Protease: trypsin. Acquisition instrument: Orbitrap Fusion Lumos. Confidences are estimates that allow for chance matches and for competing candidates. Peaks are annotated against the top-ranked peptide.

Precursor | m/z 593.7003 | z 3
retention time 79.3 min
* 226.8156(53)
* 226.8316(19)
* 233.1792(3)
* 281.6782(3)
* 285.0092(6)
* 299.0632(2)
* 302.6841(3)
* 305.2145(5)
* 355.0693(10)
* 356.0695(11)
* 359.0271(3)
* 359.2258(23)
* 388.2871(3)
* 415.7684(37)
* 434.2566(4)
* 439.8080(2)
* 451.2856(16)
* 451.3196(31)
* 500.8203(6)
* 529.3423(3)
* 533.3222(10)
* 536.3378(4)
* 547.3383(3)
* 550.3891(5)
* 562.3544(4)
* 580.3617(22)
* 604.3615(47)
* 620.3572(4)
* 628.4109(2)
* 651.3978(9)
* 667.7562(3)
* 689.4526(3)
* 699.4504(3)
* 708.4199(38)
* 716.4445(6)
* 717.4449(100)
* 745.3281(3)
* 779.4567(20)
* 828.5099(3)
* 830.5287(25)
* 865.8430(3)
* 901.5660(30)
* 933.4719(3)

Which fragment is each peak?
451.3196,y1 +K(+304.21)
580.3617,y2 +E
651.3978,y3 +A
708.4199,y4 +G
779.4567,y5 +A
434.2566,b1 +(+304.21)-Q(+0.98)
533.3222,b2 +V
604.3615,b3 +A
717.4449,b4 +I
830.5287,b5 +L
901.5660,b6 +A
562.3544,y2-H2O
281.6782,y2-H2O++
689.4526,a4
305.2145,tag ion

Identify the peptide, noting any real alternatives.
(+304.21)-Q(+0.98)VAILAVAGAEK(+304.21) [0.99]

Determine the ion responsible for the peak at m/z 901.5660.
m/z 901.5660 corresponds to b6, i.e. the first 6 residues (QVAILA), charge 1+.

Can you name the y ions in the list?
y1, y2, y3, y4 and y5.

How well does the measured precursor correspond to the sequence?
The computed m/z is 593.7006; the error is therefore -0.5 ppm.

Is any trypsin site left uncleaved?
None present.